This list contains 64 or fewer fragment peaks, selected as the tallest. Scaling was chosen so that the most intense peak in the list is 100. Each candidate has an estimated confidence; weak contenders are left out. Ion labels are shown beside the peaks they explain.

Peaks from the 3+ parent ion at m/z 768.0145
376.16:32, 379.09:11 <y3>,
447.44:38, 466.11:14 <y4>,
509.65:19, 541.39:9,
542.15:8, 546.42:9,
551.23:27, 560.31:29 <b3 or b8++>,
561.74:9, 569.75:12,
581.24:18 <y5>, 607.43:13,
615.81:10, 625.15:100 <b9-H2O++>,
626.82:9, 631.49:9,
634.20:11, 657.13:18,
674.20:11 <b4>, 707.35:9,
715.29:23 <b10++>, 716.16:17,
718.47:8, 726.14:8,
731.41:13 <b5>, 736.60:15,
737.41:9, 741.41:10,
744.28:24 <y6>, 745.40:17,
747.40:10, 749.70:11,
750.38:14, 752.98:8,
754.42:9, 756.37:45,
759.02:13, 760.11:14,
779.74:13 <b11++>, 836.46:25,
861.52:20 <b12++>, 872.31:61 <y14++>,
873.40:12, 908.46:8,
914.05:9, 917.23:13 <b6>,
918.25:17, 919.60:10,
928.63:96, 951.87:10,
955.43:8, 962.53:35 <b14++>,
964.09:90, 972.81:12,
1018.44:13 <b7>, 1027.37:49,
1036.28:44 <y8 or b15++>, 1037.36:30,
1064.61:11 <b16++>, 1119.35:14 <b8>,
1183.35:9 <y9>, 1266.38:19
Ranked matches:
1. (+229.16)-SNENGWTTFYEYDSFGR (99%)
PTMs: a TMT 6/10/11-plex tag on the N-terminus | Molecular formula: C101[13C]4H141N24[15N]O34 | Intensity explained: 36% | Backbone bonds with an ion: 12 of 16 | Order not shown by the fragments: S1-E3, F9-Y10, F15-G16

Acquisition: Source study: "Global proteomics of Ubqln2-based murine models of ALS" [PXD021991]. Species listed for the study: Homo sapiens and Mus musculus. Sample conditions: material: hippocampus; tmt channels: Ubqln2 knockout and wild type littermates mixed; method: TMT10-plex SPS-MS3, Orbitrap Fusion; fraction: 3. The digestion used trypsin. Precursor fragmentation: CID. MS2 resolution: low (0.5 m/z tolerance).